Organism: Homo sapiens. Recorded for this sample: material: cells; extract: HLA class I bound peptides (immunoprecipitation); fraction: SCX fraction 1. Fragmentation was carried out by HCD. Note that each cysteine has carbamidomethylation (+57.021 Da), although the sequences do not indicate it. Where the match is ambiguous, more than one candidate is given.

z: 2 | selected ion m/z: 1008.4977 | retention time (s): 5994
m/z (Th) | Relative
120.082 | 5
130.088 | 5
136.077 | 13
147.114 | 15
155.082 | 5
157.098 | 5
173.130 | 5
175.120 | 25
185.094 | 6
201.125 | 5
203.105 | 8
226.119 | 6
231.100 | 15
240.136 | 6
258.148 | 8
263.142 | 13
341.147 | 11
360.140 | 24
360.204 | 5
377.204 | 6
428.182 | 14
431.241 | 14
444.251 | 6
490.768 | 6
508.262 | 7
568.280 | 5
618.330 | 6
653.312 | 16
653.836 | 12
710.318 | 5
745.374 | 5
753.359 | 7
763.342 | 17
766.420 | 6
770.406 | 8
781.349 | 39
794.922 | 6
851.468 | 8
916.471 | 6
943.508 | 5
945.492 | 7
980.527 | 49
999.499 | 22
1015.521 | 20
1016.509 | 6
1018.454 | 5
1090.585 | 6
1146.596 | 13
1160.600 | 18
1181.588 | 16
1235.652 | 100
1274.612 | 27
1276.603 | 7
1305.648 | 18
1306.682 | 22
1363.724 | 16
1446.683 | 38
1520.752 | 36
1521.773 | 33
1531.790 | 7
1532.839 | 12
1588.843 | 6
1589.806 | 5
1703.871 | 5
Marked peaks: {"175.120": "y1", "360.204": "y3", "431.241": "y4", "980.527": "y10", "1235.652": "y13", "618.330": "y13(2+)", "1306.682": "y14", "653.836": "y14(2+)", "1363.724": "y15", "1531.790": "y17", "766.420": "y17(2+)", "1588.843": "y18", "794.922": "y18(2+)", "1703.871": "y19", "916.471": "y21(2+)", "185.094": "b2", "428.182": "b5", "710.318": "b9", "781.349": "b10", "763.342": "b10-H2O", "1018.454": "b13-H2O", "157.098": "a2", "753.359": "a10", "999.499": "prec-H2O(2+)", "155.082": "internal PG", "226.119": "internal PQ", "341.147": "internal PGAD"}
Possible sequences:
1. SPGADGPAGAPGTPGPQGIAGQR [very high]
Calculated monoisotopic mass: 2014.9821 Da; Error: -0.6 ppm; Explained intensity: 49%; Protein: Collagen alpha-1(I) chain (COL1A1, P02452); Position in protein: 936-958; Protein's organism: Homo sapiens; Neutral mass: 2014.981 Da